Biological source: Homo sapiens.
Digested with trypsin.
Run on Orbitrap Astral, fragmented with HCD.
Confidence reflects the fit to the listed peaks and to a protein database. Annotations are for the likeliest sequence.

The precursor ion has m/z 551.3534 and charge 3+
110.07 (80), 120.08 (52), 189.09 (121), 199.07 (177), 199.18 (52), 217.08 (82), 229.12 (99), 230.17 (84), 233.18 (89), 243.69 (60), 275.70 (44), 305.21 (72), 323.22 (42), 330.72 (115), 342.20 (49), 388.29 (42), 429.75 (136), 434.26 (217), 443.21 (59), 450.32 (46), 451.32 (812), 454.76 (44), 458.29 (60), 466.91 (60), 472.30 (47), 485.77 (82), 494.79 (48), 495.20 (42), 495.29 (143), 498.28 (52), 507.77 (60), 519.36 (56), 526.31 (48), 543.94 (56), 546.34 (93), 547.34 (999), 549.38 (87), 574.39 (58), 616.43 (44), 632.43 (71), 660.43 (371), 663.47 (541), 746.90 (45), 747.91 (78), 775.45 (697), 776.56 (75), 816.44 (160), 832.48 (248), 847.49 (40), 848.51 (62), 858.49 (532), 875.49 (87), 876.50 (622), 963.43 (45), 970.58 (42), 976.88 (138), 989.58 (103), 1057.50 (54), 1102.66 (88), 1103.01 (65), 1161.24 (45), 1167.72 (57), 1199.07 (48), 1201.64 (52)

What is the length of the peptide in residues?
Residues: 9.

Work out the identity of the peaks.
189.09: internal DT-CO; 199.07: internal DT-H2O; 217.08: internal DT; 229.12: internal ID; 275.70: y2²⁺; 305.21: tag ion; 342.20: internal LID; 434.26: b1; 451.32: y1; 547.34: b2; 632.43: a3; 660.43: b3; 663.47: y3; 775.45: b4; 776.56: y4; 858.49: b5-H2O; 876.50: b5; 989.58: b6; 1102.66: b7

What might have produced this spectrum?
1. (tmtpro)-ELIDTILVK(tmtpro) [0.99]

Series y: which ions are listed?
y1, y2, y3 and y4.

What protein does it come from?
Baculoviral IAP repeat-containing protein 2 (BIRC2, Q13490), residues 508 to 516 (other genes whose proteins hold it: 1).